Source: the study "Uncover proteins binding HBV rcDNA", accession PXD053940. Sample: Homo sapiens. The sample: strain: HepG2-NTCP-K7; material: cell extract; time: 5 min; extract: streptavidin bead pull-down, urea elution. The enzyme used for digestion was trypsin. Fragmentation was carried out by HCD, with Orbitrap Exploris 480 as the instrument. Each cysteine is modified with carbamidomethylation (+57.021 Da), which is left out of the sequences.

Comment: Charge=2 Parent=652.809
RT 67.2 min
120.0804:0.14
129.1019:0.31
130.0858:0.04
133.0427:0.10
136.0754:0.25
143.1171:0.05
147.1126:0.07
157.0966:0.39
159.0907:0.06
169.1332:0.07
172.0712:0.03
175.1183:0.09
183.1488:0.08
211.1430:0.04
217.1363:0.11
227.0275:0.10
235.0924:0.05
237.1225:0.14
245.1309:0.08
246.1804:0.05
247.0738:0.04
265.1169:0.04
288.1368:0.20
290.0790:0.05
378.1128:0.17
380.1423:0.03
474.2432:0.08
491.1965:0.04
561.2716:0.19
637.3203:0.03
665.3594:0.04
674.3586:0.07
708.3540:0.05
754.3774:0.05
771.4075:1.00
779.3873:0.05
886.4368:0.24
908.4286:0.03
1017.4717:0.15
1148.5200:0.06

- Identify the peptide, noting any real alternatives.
  [+43.0058]-LMMDPLSGQNR
Assignment confidence: 85%

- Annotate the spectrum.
  129.10  a1
157.10  b1
175.12  y1
183.15  internal-PL-CO
211.14  internal-PL
247.07  internal-MD
288.14  b2
378.11  internal-MMD
474.24  y4
561.27  y5
674.36  y6
754.38  y7-NH3
771.41  y7
886.44  y8
1017.47  y9
1148.52  y10

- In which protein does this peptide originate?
  Heterogeneous nuclear ribonucleoprotein R (HNRNPR, O43390), residues 196 to 206.

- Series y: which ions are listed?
  y1, y4, y5, y6, y7, y8, y9 and y10.

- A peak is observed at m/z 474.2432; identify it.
  The ion observed at m/z 474.2432 is y4. It represents the last 4 residues (GQNR), charge 1+.